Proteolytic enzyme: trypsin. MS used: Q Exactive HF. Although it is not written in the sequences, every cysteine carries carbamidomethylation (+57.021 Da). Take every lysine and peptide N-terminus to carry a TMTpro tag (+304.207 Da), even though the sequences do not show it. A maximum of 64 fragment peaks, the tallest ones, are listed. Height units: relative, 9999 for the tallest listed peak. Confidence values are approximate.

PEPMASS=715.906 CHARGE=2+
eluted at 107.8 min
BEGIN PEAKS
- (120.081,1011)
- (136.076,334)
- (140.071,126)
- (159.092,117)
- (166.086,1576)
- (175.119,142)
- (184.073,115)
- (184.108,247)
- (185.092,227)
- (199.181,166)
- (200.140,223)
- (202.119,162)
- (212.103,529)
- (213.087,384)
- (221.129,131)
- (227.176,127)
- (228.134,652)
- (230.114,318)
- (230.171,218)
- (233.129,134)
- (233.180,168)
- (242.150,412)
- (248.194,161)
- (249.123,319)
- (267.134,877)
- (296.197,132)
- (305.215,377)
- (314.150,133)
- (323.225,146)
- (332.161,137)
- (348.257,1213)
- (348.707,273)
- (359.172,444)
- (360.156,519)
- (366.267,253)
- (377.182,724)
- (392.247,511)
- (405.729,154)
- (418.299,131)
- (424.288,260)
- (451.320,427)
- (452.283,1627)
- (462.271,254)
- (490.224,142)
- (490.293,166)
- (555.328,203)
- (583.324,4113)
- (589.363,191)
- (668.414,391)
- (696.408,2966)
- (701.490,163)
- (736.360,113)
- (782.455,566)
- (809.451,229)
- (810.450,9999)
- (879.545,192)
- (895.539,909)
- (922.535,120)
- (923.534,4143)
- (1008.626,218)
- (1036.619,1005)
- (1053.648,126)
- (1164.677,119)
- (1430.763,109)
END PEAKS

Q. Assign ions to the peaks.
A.
m/z 810.450: b4
m/z 923.534: b5
m/z 583.324: b2
m/z 696.408: b3
m/z 452.283: b1
m/z 166.086: y1
m/z 120.081: imm(F)
m/z 1036.619: b6
m/z 895.539: a5
m/z 267.134: y2
m/z 377.182: y3-H2O
m/z 228.134: IN internal
m/z 782.455: a4
m/z 212.103: QT-H2O internal
m/z 359.172: MIN internal
m/z 242.150: LQ internal
m/z 668.414: a3
m/z 305.215: tag ion
m/z 249.123: y2-H2O
m/z 230.114: QT internal
m/z 424.288: a1
m/z 200.140: IN-CO internal
m/z 1008.626: a6
m/z 555.328: a2
m/z 199.181: LL-CO internal
m/z 202.119: QT-CO internal
m/z 227.176: LL internal
m/z 1164.677: b7

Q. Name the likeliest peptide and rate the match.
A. FMINLLQTF
Conf.: very high

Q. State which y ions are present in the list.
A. y1 and y2.

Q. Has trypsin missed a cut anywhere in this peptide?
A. No.